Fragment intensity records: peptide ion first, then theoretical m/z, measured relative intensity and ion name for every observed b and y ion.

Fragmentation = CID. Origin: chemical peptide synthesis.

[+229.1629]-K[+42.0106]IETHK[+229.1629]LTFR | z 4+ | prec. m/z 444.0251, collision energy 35
175.12 4 y1
200.64 2 b1 2+
298.53 9 y5 3+
322.19 6 y2
344.22 34 y6 3+
372.23 19 b4 2+
377.90 100 y7 3+
400.28 18 b1
413.26 45 b6 3+
420.91 1 y8 3+
423.24 14 y3
447.29 19 y5 2+
450.96 7 b7 3+
458.61 1 y9 3+
484.64 5 b8 3+
513.36 20 b2
515.82 35 y6 2+
533.66 6 b9 3+
536.32 33 y4
566.35 41 y7 2+
630.87 10 y8 2+
642.40 47 b3
687.41 5 y9 2+
726.45 3 b8 2+
743.45 12 b4

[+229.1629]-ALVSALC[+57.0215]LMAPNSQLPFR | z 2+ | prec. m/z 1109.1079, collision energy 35
414.29 24 b2
419.24 10 y3
513.36 32 b3
515.28 1 y9 2+
532.32 6 y4
600.39 23 b4
660.38 2 y5
671.43 31 b5
747.41 6 y6
784.51 37 b6
861.46 3 y7
944.54 34 b7
958.51 100 y8
959.01 50 y17 2+
1029.55 67 y9
1057.63 41 b8
1160.59 39 y10
1188.67 46 b9
1259.71 57 b10
1273.67 24 y11
1433.70 37 y12
1470.80 2 b12
1546.79 21 y13
1617.82 14 y14
1685.89 2 b14
1704.86 33 y15
1798.98 7 b15
1803.92 11 y16
1917.01 4 y17

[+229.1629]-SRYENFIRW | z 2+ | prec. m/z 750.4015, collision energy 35
317.20 1 b1
361.20 3 y2
432.72 4 y6 2+
440.23 2 b5 2+
473.30 5 b2
474.28 3 y3
513.76 5 b6 2+
514.25 2 y7 2+
570.31 6 b7 2+
592.30 4 y8 2+
621.35 4 y4
636.37 8 b3
648.36 100 b8 2+
735.39 48 y5
765.41 16 b4
864.44 3 y6
879.45 3 b5
1026.52 3 b6
1027.50 9 y7
1139.60 8 b7
1183.60 1 y8

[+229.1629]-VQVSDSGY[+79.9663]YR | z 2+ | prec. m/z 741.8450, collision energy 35
329.24 11 b1
338.18 2 y2
457.30 15 b2
556.37 11 b3
577.73 2 y9 2+
581.21 3 y3
638.23 7 y4
643.40 16 b4
725.27 100 y5
758.42 74 b5
840.29 7 y6
845.46 4 b6
902.48 1 b7
927.32 11 y7
1026.39 7 y8
1145.51 4 b8
1154.45 1 y9
1308.57 6 b9

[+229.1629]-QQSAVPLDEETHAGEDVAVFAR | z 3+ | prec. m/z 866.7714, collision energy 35
358.23 6 b1
389.22 1 y7 2+
393.22 9 y3
486.29 4 b2
492.29 6 y4
563.33 10 y5
573.32 8 b3
586.30 30 y11 2+
636.82 12 y12 2+
644.36 26 b4
662.40 34 y6
701.34 4 y13 2+
743.42 100 b5
765.86 29 y14 2+
777.43 19 y7
782.89 46 b12 2+
818.41 72 b13 2+
823.38 6 y15 2+
840.48 6 b6
846.92 18 b14 2+
906.47 11 y8
911.44 14 b15 2+
928.44 36 y17 2+
953.56 6 b7
963.49 99 y9
968.96 41 b16 2+
977.98 3 y18 2+
1013.50 3 y19 2+
1018.49 12 b17 2+
1034.53 70 y10
1054.01 25 b18 2+
1057.01 6 y20 2+
1068.59 31 b8
1103.54 24 b19 2+
1121.04 4 y21 2+
1171.59 23 y11
1177.08 9 b20 2+
1197.63 8 b9
1212.60 9 b21 2+
1272.63 10 y12
1326.67 17 b10
1401.68 3 y13
1427.72 20 b11
1530.72 1 y14
1645.75 1 y15
1855.88 3 y17

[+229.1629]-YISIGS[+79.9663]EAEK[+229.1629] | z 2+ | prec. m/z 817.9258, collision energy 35
376.28 100 y1
393.23 48 b1
436.70 1 y5 2+
505.32 33 y2
506.32 53 b2
521.75 4 y7 2+
576.36 32 y3
593.35 22 b3
621.81 6 y9 2+
705.40 57 y4
706.43 39 b4
763.46 24 b5
872.40 7 y5
929.42 6 y6
930.45 9 b6
1042.50 10 y7
1059.50 5 b7
1129.53 27 y8
1130.53 18 b8
1242.62 21 y9
1259.58 34 b9

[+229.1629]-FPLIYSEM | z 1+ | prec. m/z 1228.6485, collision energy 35
377.24 25 b1
474.29 7 b2
529.20 5 y4
587.38 55 b3
642.28 3 y5
700.46 98 b4
852.42 85 y7
863.52 88 b5
950.55 59 b6
1079.60 100 b7

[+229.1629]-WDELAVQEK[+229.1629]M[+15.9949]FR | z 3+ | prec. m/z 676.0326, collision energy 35
322.19 5 y2
413.74 37 y4 2+
416.25 11 b1
469.22 5 y3
531.28 81 b2
542.29 6 y6 2+
591.83 14 y7 2+
627.35 12 y8 2+
660.32 28 b3
683.89 17 y9 2+
748.41 100 y10 2+
773.40 19 b4
779.44 32 b9 2+
805.92 11 y11 2+
826.48 6 y4
844.44 46 b5
852.96 16 b10 2+
926.49 56 b11 2+
943.51 15 b6
955.52 2 y5
1071.57 5 b7
1083.58 4 y6
1200.61 12 b8
1253.69 2 y8

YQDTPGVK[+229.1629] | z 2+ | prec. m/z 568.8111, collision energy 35
292.13 20 b2
315.21 3 y4 2+
365.74 3 y5 2+
376.28 31 y1
407.16 13 b3
475.34 3 y2
487.28 2 y7 2+
508.20 57 b4
532.37 8 y3
605.26 1 b5
629.42 100 y4
662.28 1 b6
730.47 10 y5
761.35 12 b7
845.49 33 y6

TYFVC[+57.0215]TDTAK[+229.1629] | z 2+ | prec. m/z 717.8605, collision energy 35
265.12 7 b2
376.28 46 y1
412.19 16 b3
447.31 18 y2
462.74 4 y6 2+
511.26 10 b4
512.27 6 y7 2+
548.36 18 y3
585.80 29 y8 2+
663.39 100 y4
667.34 5 y9 2+
671.29 10 b5
764.44 20 y5
772.33 8 b6
887.36 12 b7
924.47 34 y6
988.41 7 b8
1023.53 20 y7
1059.45 23 b9
1170.60 4 y8

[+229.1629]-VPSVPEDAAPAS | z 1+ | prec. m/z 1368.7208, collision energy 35
513.32 8 b3
612.39 41 b4
660.28 2 y7
757.34 15 y8
838.49 8 b6
856.40 3 y9
953.51 83 b7
1024.55 32 b8
1040.49 45 y11
1095.59 100 b9
1192.64 3 b10
1263.68 21 b11

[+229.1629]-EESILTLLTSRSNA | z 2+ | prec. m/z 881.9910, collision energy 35
359.21 22 b1
431.24 1 y8 2+
447.23 3 y4
481.77 1 y9 2+
488.26 28 b2
534.26 10 y5
575.29 38 b3
594.85 2 y11 2+
635.31 23 y6
638.37 2 y12 2+
688.37 46 b4
702.89 100 y13 2+
736.93 44 b11 2+
748.39 31 y7
780.45 9 b12 2+
801.46 50 b5
837.47 97 b13 2+
861.48 30 y8
902.50 33 b6
962.53 39 y9
1015.59 24 b7
1075.61 53 y10
1128.67 27 b8
1188.69 15 y11
1229.72 12 b9
1275.73 43 y12
1316.75 4 b10
1404.77 20 y13
1559.88 3 b12